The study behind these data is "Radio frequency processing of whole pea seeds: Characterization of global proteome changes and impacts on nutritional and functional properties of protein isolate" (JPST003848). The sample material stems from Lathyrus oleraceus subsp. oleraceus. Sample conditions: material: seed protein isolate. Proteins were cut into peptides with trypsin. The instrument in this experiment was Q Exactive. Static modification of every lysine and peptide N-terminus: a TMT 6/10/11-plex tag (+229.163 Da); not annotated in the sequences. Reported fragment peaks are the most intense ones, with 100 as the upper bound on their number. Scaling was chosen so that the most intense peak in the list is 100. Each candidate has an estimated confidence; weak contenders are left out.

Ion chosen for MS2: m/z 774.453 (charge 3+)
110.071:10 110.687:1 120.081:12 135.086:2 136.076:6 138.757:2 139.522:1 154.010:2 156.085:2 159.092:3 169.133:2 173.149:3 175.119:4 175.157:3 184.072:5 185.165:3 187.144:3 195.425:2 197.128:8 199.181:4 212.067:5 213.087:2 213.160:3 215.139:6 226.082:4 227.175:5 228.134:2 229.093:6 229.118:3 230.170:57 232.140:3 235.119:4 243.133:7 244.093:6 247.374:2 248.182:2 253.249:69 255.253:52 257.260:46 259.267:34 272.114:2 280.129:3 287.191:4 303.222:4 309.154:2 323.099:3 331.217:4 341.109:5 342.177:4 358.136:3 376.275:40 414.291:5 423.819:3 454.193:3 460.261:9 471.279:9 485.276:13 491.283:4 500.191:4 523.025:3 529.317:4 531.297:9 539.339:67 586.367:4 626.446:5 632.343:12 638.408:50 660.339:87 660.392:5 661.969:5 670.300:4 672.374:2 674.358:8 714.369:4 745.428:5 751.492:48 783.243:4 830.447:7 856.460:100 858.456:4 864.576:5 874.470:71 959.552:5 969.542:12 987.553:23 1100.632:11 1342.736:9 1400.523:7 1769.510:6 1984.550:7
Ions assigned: 376.275 = y1+ +K, 539.339 = y2+ +Y, 638.408 = y3+ +V, 751.492 = y4+ +I, 864.576 = y5+ +I, 331.217 = b1+ +T, 460.261 = b2+ +E, 531.297 = b3+ +A, 660.339 = b4+ +E, 874.470 = b6+ +IT, 987.553 = b7+ +L, 1100.632 = b8+ +L, 856.460 = b6-H2O+, 969.542 = b7-H2O+, 303.222 = a1+, 632.343 = a4+, 185.165 = IV-CO internal, 187.144 = IT-CO internal, 197.128 = IT-H2O internal, 199.181 = LL-CO internal, 213.160 = IV internal, 215.139 = IT internal, 226.082 = EN-H2O internal, 227.175 = LL internal, 228.134 = NI internal, 229.093 = NN internal, 243.133 = EI internal, 244.093 = EN internal, 342.177 = NNI internal, 358.136 = ENN internal, 136.076 = immonium Y, 230.170 = intact tag
Peptide candidates: {"TEAEITLLENNIIVYK": "near certain"}
Modifications: only the fixed ones
Calculated mass: 2320.3296 Da
Share of listed intensity explained: 61%
Backbone bonds with an ion: 12 of 15
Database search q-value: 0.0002
Observed mass: 2320.337 Da